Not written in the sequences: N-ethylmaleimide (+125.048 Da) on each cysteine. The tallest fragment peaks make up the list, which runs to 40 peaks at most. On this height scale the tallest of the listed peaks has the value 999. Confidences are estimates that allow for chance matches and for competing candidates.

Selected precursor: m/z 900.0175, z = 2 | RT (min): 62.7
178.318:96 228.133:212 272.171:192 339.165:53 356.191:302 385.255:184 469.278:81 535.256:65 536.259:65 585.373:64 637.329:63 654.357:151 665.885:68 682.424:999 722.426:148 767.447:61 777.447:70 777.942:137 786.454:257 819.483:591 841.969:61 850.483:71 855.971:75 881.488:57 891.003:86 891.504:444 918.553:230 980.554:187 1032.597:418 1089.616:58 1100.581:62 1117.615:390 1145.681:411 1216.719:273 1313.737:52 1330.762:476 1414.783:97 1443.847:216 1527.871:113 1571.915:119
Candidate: VQQLNALNVHPSILPR
Estimated probability: 99%
Mods: none; Chemical formula: C80H135N25O22; Calculated mass: 1798.0214 Da; Cleavages seen: 13 of 15; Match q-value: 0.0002; Precursor neutral mass: 1798.020 Da; Residues whose order the peaks leave open: S12-I13, P15-R16
Labelled peaks: [(228.133, "b(2)"), (272.171, "y(2)"), (339.165, "b(3)-17"), (356.191, "b(3)"), (385.255, "y(3)"), (469.278, "b(4)"), (585.373, "y(5)"), (637.329, "b(6)-17"), (654.357, "b(6)"), (665.885, "y(12)^2"), (682.424, "y(6)"), (722.426, "y(13)^2"), (767.447, "b(7)"), (777.447, "y(14)-18^2"), (777.942, "y(14)-17^2"), (786.454, "y(14)^2"), (819.483, "y(7)"), (841.969, "y(15)-17^2"), (850.483, "y(15)^2"), (881.488, "b(8)"), (891.504, "precursor-17^2"), (918.553, "y(8)"), (980.554, "b(9)"), (1032.597, "y(9)"), (1089.616, "a(10)"), (1100.581, "b(10)-17"), (1117.615, "b(10)"), (1145.681, "y(10)"), (1216.719, "y(11)"), (1313.737, "y(12)-17"), (1330.762, "y(12)"), (1414.783, "b(13)"), (1443.847, "y(13)"), (1527.871, "b(14)"), (1571.915, "y(14)")]

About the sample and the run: The study covers Yarrowia lipolytica and Rhodotorula toruloides. Sample conditions: strain: IFO0880; material: cells; method: label-free data-dependent acquisition, Orbitrap Fusion Lumos. Protein cleavage by trypsin. Frag. method: HCD.